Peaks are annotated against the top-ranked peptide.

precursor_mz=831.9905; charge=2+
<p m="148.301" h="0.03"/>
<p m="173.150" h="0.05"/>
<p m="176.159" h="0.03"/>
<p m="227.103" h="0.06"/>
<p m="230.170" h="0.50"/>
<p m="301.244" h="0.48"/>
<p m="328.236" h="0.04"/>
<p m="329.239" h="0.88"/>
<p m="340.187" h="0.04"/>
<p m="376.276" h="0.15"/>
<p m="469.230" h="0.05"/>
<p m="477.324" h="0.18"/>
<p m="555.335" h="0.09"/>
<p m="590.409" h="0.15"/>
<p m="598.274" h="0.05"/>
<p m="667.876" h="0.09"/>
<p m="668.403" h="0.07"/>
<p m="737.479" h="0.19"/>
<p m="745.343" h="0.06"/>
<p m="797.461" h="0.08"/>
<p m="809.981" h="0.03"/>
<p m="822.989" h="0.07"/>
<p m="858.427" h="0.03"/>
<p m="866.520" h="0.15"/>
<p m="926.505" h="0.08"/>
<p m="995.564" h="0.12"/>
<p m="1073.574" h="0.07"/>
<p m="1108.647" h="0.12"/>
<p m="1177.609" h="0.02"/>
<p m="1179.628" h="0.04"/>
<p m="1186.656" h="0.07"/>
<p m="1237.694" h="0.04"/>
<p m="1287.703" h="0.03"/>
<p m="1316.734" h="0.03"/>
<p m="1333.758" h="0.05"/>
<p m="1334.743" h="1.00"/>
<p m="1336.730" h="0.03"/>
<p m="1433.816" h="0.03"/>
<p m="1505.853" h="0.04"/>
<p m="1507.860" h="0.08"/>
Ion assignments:
227.103,internal-PE
230.170,tag ion
301.244,a1
329.239,b1
340.187,internal-PEL
376.276,y1
469.230,internal-PELE
477.324,y2
555.335,b3
590.409,y3
598.274,internal-PELEE
667.876,y9 2+
737.479,y4
745.343,internal-PELEEF
797.461,b5
822.989,p-H2O 2+
866.520,y5
926.505,b6
995.564,y6
1073.574,b7
1108.647,y7
1186.656,b8
1237.694,y8
1287.703,b9
1316.734,y9-H2O
1334.743,y9
First choice: (tmt)-VPELEEFLTK(tmt)
Conf.: very high
Molecular formula: C72[13C]8H129N13[15N]2O22 | Precursor error: +1.1 ppm | Matched intensity: 90% | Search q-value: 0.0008 | Observed mass: 1661.966 Da | Residues whose order the peaks leave open: none

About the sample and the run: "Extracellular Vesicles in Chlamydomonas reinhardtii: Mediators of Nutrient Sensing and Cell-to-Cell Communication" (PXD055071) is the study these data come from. The specimen is from Chlamydomonas reinhardtii. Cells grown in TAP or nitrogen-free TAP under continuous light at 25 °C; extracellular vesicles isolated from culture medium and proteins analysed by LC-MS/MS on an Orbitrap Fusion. Experimental condition: material: extracellular vesicles from culture medium. Cleaved with trypsin. How were the spectra acquired? On Orbitrap Fusion, using HCD.